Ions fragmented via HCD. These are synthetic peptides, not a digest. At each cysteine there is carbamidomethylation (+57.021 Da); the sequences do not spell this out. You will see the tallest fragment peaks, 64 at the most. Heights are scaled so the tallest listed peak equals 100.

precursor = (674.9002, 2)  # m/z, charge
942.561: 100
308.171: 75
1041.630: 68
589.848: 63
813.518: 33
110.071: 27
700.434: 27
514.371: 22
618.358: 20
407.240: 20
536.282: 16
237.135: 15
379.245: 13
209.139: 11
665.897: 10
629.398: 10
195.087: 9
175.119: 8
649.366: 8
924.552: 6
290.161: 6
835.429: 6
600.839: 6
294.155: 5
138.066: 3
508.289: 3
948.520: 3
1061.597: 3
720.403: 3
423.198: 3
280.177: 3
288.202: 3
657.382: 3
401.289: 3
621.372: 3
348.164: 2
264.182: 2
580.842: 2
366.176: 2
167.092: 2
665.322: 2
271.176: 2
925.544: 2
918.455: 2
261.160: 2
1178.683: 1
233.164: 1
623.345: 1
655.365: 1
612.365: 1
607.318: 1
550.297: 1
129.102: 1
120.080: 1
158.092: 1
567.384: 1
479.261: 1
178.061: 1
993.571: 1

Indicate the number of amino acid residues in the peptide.
Its length is 12 residues.

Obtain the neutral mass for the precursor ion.
1347.786 Da, the result of (m/z minus 1.00728) times 2.

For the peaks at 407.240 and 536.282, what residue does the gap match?
Gap: 129.042 | Match: glutamate (E) | Residue mass: 129.043

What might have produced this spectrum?
LGHVELADLLLR
Est. probability: 99%

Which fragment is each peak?
942.561 is y8; 308.171 is b3; 1041.630 is y9; 589.848 is y10++; 813.518 is y7; 110.071 is imm H; 700.434 is y6; 514.371 is y4; 618.358 is y11++; 407.240 is b4; 536.282 is b5; 237.135 is int HV; 379.245 is a4; 209.139 is int HV-CO; 665.897 is prec-H2O++; 629.398 is y5; 195.087 is int GH; 175.119 is y1; 649.366 is b6; 924.552 is y8-H2O; 290.161 is b3-H2O; 835.429 is b8; 294.155 is int GHV; 508.289 is a5; 948.520 is b9; 1061.597 is b10; 720.403 is b7; 423.198 is int GHVE; 280.177 is a3; 288.202 is y2; 401.289 is y3; 621.372 is a6; 348.164 is int HVE-H2O; 580.842 is y10-H2O++; 366.176 is int HVE; 167.092 is int GH-CO; 271.176 is y2-NH3; 1178.683 is y10; 612.365 is y5-NH3; 158.092 is y1-NH3; 479.261 is int HVEL

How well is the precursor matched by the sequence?
Computed m/z 674.9010, giving -1.2 ppm error.

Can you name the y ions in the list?
y1, y2, y3, y4, y5, y6, y7, y8, y9, y10 and y11.

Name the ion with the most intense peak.
It is y8 at m/z 942.561: the last 8 residues (ELADLLLR), charge 1+.

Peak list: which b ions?
b3, b4, b5, b6, b7, b8, b9 and b10.